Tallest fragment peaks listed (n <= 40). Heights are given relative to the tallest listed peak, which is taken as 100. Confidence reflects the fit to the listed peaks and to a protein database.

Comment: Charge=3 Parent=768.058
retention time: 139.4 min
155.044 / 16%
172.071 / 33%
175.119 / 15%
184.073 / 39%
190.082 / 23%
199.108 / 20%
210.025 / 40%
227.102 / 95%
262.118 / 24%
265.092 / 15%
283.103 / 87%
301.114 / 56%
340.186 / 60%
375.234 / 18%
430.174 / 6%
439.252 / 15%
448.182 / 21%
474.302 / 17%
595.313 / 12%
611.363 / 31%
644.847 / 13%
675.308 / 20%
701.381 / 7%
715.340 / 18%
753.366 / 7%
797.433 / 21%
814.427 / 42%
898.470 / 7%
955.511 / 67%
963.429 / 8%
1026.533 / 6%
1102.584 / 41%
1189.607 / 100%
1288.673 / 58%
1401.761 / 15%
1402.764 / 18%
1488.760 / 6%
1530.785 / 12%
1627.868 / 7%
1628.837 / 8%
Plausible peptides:
* [Formyl]-SGQFNLPEIVSFGTWHVVTR - fair
* S[Formyl]GQFNLPEIVSFGTWHVVTR - speculative
The site of the modification is ambiguous.
Identified fragments (top candidate): 155.044 = b2-H2O; 175.119 = y1; 199.108 = internal PE-CO; 227.102 = internal PE; 262.118 = internal FN; 283.103 = b3-H2O; 301.114 = b3; 340.186 = internal LPE; 375.234 = y3; 430.174 = b4-H2O; 439.252 = internal PEIV; 448.182 = b4; 474.302 = y4; 595.313 = y10++; 611.363 = y5; 644.847 = y11++; 675.308 = b6; 701.381 = y12++; 797.433 = y6; 814.427 = y14++; 955.511 = y8; 1102.584 = y9; 1189.607 = y10; 1288.673 = y11; 1401.761 = y12; 1402.764 = y12 isotope; 1530.785 = y13; 1627.868 = y14

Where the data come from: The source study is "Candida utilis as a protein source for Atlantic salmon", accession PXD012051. In terms of species, the sample is from Salmo salar. Experimental condition: material: blood plasma. The proteins had been digested by trypsin. Acquisition instrument: Q Exactive.